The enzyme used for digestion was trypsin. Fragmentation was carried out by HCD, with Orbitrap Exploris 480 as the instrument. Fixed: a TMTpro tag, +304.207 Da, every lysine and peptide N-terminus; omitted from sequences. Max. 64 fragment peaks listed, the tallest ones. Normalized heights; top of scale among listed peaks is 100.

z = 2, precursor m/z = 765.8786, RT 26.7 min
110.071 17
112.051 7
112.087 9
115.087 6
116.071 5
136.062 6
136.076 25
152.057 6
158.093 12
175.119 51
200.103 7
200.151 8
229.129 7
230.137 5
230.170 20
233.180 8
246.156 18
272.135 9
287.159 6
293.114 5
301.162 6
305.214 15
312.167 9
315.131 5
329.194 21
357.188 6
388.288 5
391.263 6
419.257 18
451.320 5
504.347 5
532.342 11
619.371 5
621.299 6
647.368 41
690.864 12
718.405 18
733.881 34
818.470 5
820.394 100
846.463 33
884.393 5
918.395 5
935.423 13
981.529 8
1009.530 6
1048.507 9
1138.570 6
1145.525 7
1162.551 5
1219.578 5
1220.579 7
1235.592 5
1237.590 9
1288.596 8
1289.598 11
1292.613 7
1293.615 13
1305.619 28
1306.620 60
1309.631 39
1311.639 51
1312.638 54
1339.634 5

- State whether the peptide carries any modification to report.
  Yes. Modification(s): oxidation on M8.

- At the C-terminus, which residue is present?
  Arginine, i.e. R.

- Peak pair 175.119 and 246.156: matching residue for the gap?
  The distance between the peaks is 71.037, which fits the residue mass of alanine (A), 71.037.

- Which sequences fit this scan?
  NLDAQYEM(+15.99)AR, probability 99%

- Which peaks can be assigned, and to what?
  112.087 (imm R-NH3); 136.076 (imm Y); 158.093 (y1-NH3+); 175.119 (y1+); 229.129 (y2-NH3+); 246.156 (y2+); 305.214 (cleaved tag); 315.131 (int(DAQ)); 329.194 (y3-CH4SO+); 391.263 (a1+); 419.257 (b1+); 504.347 (a2+); 532.342 (b2+); 619.371 (a3+); 621.299 (y5-CH4SO+); 647.368 (b3+); 718.405 (b4+); 733.881 (prec-CH4SO++); 818.470 (a5+); 820.394 (y7-CH4SO+); 846.463 (b5+); 884.393 (y7+); 935.423 (y8-CH4SO+); 981.529 (a6+); 1009.530 (b6+); 1048.507 (y9-CH4SO+); 1138.570 (b7+)

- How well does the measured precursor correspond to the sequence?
  -2.8 ppm, based on a calculated m/z of 765.8807.

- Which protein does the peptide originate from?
  Arginine/serine-rich coiled-coil protein 2 (RSRC2, Q7L4I2), residues 402 to 411.